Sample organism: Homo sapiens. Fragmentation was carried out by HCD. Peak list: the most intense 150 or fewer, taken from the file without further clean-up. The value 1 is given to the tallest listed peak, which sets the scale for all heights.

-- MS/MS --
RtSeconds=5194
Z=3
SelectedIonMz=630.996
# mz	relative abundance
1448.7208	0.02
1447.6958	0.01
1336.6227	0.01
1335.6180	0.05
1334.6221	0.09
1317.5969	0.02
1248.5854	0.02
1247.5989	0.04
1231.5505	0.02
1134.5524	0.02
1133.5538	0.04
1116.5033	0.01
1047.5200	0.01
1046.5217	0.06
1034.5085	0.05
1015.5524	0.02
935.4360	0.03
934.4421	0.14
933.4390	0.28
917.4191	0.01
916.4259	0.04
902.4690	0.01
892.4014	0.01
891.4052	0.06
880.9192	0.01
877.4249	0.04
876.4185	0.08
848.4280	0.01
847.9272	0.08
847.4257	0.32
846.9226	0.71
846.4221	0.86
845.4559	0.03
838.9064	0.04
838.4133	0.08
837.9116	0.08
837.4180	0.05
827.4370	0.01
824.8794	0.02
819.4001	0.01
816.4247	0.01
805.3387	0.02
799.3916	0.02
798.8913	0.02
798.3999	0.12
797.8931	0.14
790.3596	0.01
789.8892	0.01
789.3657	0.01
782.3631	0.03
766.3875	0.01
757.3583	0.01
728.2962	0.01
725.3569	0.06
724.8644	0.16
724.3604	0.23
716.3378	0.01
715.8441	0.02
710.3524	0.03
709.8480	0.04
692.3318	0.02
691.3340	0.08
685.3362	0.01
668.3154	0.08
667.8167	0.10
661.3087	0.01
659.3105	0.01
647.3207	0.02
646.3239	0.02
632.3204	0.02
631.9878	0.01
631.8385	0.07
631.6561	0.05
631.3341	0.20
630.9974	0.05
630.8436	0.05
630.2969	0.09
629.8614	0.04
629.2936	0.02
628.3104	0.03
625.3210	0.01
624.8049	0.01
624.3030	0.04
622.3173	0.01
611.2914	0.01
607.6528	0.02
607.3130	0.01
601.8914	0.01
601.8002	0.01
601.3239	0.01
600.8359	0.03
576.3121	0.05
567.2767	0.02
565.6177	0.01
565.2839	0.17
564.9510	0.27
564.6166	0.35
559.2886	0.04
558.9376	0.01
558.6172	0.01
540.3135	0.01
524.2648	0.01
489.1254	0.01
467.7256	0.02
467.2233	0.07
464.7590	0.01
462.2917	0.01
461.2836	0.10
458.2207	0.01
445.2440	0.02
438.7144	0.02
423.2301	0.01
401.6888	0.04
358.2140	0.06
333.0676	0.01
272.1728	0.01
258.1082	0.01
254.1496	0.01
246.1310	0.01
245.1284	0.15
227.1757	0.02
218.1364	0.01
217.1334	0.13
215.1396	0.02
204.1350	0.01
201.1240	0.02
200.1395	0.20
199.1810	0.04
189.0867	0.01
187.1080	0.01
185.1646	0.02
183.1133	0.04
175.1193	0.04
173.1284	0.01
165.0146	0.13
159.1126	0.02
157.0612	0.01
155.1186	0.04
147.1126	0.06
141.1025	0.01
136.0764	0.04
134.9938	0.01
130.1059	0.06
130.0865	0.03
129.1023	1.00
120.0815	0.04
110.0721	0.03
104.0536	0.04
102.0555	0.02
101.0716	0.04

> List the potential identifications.
AKPFLSNSLGGQDDTRGK
Certainty: confident, 99%

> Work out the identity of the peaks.
m/z 101.07: Imm-Q
m/z 120.08: Imm-F
m/z 129.10: y1-H2O
m/z 130.09: y1-NH3
m/z 130.11: y1-H2O 13C
m/z 147.11: y1
m/z 173.13: internal LS-CO
m/z 183.11: b2-NH3
m/z 187.11: y2-NH3
m/z 200.14: b2
m/z 201.12: internal LS
m/z 204.14: y2
m/z 217.13: internal PF-CO
m/z 218.14: internal PF-CO 13C
m/z 245.13: internal PF
m/z 246.13: internal PF 13C
m/z 358.21: internal PFL
m/z 401.69: y7-NH3^2+
m/z 423.23: b8^2+
m/z 438.71: y8^2+
m/z 445.24: internal PFLS
m/z 458.22: y9-H2O^2+
m/z 461.28: y4
m/z 467.22: y9^2+
m/z 467.73: y9^2+ 13C
m/z 540.31: b5-NH3
m/z 559.29: y5-NH3
m/z 564.62: y16^3+
m/z 564.95: y16^3+ 13C
m/z 565.28: y16^3+ 13C2
m/z 565.62: y16^3+ 13C3
m/z 567.28: y11^2+
m/z 576.31: y5
m/z 607.31: y17^3+
m/z 607.65: y17^3+ 13C
m/z 624.30: y12^2+
m/z 624.80: y12^2+ 13C
m/z 625.32: precursor-NH3^3+
m/z 631.00: precursor^3+
m/z 646.32: internal PFLSNS
m/z 659.31: y13-NH3^2+
m/z 667.82: y13^2+
m/z 668.32: y13^2+ 13C
m/z 691.33: y6
m/z 692.33: y6 13C
m/z 715.84: b14^2+
m/z 724.36: y14^2+
m/z 724.86: y14^2+ 13C
m/z 757.36: b15-H2O^2+
m/z 797.89: y15^2+
m/z 798.40: y15^2+ 13C
m/z 819.40: y7
m/z 827.44: b8-H2O
m/z 837.42: y16-H2O^2+
m/z 837.91: y16-NH3^2+
m/z 838.41: y16-NH3^2+ 13C
m/z 845.46: b8
m/z 846.42: y16^2+
m/z 846.92: y16^2+ 13C
m/z 847.43: y16^2+ 13C2
m/z 847.93: y16^2+ 13C3
m/z 876.42: y8
m/z 877.42: y8 13C
m/z 916.43: y9-NH3
m/z 933.44: y9
m/z 934.44: y9 13C
m/z 1015.55: b10
m/z 1046.52: y10
m/z 1047.52: y10 13C
m/z 1133.55: y11
m/z 1134.55: y11 13C
m/z 1247.60: y12
m/z 1317.60: y13-NH3
m/z 1334.62: y13
m/z 1335.62: y13 13C
m/z 1336.62: y13 13C2
m/z 1447.70: y14